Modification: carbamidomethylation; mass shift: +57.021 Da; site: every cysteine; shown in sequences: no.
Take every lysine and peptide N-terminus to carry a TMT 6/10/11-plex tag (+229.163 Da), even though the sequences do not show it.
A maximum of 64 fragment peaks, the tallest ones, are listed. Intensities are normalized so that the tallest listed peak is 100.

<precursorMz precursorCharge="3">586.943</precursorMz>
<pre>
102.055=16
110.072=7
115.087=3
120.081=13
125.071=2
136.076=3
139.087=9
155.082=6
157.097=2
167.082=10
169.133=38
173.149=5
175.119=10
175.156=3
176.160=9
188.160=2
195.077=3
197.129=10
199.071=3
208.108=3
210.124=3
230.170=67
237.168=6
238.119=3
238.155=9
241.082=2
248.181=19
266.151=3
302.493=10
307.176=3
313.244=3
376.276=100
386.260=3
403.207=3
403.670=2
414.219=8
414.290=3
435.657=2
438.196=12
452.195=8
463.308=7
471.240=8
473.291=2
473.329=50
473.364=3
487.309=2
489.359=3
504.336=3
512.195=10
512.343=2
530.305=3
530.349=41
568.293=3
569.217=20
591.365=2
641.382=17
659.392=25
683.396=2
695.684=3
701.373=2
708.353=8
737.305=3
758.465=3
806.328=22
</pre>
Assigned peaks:
376.276: y1
473.329: y2
237.168: y2^2
530.349: y3
659.392: y4
758.465: y5
512.195: b2
569.217: b3
737.305: b5
512.343: y3-18
641.382: y4-18
414.219: b2-98
471.240: b3-98
568.293: b4-98
806.328: b6-98
155.082: int(GP)
169.133: int(PV-28)
197.129: int(PV)
102.055: imm(E)
230.170: whole tag
Rank 1: S[Phospho]DGPAS[Phospho]PVEGPK (near certain)
Monoisotopic mass: 1757.8044 Da | Intensity explained: 68% | Protein match: Zinc finger homeobox protein 3 (ZFHX3, Q15911) | Location: 3672-3683 | Order taken from the database: S1-D2, P4-A5, S6-P7

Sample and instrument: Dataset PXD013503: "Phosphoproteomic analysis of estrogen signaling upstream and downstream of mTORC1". The sample analysed here came from Homo sapiens. Sample conditions: strain: MCF-7; material: cells; mixed conditions: estrogen; estrogen plus rapamycin. The instrument in this experiment was Q Exactive.